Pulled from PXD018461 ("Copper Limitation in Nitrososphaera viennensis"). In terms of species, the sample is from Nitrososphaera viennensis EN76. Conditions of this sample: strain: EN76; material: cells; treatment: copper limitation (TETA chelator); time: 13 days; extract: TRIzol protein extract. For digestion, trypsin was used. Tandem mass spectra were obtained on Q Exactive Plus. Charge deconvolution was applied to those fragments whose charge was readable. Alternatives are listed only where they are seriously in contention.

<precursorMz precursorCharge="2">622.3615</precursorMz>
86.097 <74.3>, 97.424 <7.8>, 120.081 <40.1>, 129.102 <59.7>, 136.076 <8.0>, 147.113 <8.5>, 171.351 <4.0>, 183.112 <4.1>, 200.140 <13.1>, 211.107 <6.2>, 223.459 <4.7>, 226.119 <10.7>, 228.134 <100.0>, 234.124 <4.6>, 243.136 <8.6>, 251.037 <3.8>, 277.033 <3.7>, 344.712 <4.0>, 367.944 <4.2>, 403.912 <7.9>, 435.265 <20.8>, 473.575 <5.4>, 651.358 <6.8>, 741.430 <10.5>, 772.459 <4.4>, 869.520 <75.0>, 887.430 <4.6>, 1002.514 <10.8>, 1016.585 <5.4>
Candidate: LNFPQDIIRK
P(correct): 90%
Could also be: -
Modified residues: none; Molecular formula: C57H94N16O15; Monoisotopic mass: 1242.7085 Da; Precursor error: -0.0 ppm; Bonds covered: 4 of 9; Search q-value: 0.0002
Fragment annotation: 147.113 -> y_1+, 772.459 -> y_6+, 869.520 -> y_7+, 435.265 -> y_7++, 1016.585 -> y_8+, 228.134 -> b_2+, 129.102 -> y_1-H2O+, 211.107 -> b_2-NH3+, 200.140 -> a_2+, 226.119 -> internal PQ, 86.097 -> immonium L/I, 120.081 -> immonium F